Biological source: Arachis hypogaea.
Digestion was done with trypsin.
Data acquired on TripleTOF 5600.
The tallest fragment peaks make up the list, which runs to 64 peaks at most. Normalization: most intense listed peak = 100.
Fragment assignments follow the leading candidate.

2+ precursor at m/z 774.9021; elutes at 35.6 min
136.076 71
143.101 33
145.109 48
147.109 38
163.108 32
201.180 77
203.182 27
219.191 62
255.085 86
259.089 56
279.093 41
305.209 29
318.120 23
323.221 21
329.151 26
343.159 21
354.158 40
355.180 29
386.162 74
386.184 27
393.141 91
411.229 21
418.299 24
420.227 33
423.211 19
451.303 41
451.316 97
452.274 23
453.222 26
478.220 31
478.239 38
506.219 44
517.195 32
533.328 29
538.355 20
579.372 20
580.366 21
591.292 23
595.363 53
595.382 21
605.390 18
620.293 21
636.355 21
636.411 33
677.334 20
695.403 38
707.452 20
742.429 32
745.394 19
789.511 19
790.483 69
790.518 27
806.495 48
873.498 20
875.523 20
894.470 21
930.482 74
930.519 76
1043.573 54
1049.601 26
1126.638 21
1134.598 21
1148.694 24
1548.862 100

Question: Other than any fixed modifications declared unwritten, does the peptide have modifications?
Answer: The answer is yes: an iTRAQ 8-plex tag on K11.

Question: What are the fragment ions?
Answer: Imm-Y at 136.076 | b2 at 279.093 | intact tag at 305.209 | internal-DNL at 343.159 | b3 at 393.141 | y1 at 451.316 | b4 at 506.219 | y2 at 538.355 | y3 at 595.363 | y4 at 742.429 | y6 at 930.519 | y7 at 1043.573

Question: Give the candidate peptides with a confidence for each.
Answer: YDNLIGMFGSK[iTRAQ8plex]
Estimated confidence: 99%

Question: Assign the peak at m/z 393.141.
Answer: m/z 393.141: b3, the first 3 residues (YDN), charge 1+.